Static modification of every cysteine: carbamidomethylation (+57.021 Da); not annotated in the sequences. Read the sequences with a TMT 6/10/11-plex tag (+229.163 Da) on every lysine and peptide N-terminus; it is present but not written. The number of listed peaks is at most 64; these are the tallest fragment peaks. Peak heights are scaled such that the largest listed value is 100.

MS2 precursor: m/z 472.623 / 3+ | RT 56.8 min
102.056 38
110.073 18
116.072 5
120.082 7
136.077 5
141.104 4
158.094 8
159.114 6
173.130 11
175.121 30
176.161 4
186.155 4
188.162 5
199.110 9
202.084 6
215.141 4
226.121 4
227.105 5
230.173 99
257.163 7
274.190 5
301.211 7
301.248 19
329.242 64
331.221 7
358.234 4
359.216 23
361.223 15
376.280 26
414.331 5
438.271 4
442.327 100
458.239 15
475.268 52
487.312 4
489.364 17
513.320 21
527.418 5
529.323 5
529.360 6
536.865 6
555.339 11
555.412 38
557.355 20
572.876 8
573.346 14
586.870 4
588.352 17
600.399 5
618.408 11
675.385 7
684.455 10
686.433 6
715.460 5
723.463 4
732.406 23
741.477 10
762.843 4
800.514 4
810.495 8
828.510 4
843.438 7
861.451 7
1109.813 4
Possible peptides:
1. VLIEGSINSVR (99%)
Calculated monoisotopic mass: 1414.8347 Da
Matched intensity: 66%
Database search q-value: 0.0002
Protein: Actin-related protein 2/3 complex subunit 4 (Arpc4, P59999)
Protein positions: 61-71
Order not fixed by the main ion series: none
Fragment matches: 175.12 y1 | 274.19 y2 | 361.22 y3 | 475.27 y4 | 588.35 y5 | 675.39 y6 | 732.41 y7 | 861.45 y8 | 329.24 b1 | 442.33 b2 | 555.41 b3 | 684.46 b4 | 741.48 b5 | 828.51 b6 | 158.09 y1-NH3 | 257.16 y2-NH3 | 458.24 y4-NH3 | 843.44 y8-H2O | 723.46 b5-H2O | 810.50 b6-H2O | 301.25 a1 | 414.33 a2 | 527.42 a3 | 800.51 a6 | 202.08 int NS | 102.06 imm E | 230.17 whole tag

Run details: Sample details: organism: Mus musculus; material: skin; treatment: vehicle (propylene glycol, ethanol, water); time: 1 week; fraction: 4. For digestion, trypsin was used. The spectra come from Q Exactive, and fragmentation was by HCD.